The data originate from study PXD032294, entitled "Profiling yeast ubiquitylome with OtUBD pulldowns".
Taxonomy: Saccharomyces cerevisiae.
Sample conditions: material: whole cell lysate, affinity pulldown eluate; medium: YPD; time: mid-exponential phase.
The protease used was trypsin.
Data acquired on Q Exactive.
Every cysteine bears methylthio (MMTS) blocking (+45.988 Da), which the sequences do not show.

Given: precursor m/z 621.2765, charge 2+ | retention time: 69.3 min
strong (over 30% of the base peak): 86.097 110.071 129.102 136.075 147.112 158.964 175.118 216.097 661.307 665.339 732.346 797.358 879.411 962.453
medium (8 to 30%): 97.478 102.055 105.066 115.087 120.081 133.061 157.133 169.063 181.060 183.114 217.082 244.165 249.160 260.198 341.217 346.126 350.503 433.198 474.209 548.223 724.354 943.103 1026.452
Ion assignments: {"imm(L/I)": 86.097, "y7": 879.411, "b2": 216.097, "y8-CH4SO": 962.453, "y6": 732.346, "y5": 661.307, "y1": 175.118, "imm(F)": 120.081, "y4": 548.223, "y8": 1026.452, "imm(E)": 102.055, "y3": 433.198}
Peptide: SQM[Oxidation]FALDEER - 0.99
Modifications: oxidation on M3; Formula: C51H80N14O20S; Explained intensity: 41%; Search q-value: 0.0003; Protein's organism: Saccharomyces cerevisiae; Observed mass: 1240.538 Da; Order not fixed by the main ion series: S1-Q2